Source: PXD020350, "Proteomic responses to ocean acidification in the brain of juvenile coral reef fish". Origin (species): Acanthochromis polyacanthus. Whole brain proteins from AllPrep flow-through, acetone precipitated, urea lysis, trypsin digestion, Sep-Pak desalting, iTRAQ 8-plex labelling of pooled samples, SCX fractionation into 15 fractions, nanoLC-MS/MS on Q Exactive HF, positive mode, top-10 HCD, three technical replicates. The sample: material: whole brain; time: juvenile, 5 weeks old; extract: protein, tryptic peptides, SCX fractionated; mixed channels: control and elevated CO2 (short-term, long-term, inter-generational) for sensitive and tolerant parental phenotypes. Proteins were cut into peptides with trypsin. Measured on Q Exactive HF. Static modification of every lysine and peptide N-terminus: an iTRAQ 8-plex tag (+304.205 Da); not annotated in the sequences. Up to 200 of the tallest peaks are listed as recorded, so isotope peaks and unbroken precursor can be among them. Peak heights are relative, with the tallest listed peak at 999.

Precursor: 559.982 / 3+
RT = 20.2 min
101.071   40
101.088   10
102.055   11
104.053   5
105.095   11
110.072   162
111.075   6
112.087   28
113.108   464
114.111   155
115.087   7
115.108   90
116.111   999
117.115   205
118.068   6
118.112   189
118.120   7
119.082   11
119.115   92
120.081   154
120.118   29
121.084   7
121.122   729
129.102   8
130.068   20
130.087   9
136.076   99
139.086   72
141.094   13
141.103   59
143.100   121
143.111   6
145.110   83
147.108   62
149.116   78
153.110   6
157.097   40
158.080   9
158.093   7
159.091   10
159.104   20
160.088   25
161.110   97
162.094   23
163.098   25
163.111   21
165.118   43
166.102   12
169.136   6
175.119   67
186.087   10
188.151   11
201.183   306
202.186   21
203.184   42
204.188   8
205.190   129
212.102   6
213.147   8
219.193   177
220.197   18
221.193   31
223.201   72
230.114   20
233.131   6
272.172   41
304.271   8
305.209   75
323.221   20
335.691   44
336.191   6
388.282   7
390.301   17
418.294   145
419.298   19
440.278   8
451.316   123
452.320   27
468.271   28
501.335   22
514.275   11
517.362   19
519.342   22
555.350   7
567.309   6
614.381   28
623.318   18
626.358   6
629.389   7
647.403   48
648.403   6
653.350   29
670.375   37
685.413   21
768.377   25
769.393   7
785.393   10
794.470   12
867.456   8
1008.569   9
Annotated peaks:
175.119	y1
272.172	y2
670.375	y6
335.691	y6++
785.393	y7
418.294	b1
519.342	b2
647.403	b3
794.470	b4
1008.569	b6
158.093	y1-NH3
468.271	y4-NH3
653.350	y6-NH3
768.377	y7-NH3
501.335	b2-H2O
629.389	b3-H2O
390.301	a1
101.071	imm(Q)
112.087	imm(R-NH3)
113.108	reporter ion
114.111	reporter ion
115.108	reporter ion
116.111	reporter ion
117.115	reporter ion
118.112	reporter ion
118.120	reporter ion
119.115	reporter ion
120.118	reporter ion
121.122	reporter ion
336.191	y6++ isotope
419.298	b1 isotope
648.403	b3 isotope
Rank 1: LTQFVDGQGRPR
Estimated confidence: confident, 99%
Alternatives: n/a
Elemental formula: C66[13C]7H120N23[15N]O21 | Monoisotopic mass: 1676.9265 Da | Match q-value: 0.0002 | Order taken from the database: G7-R10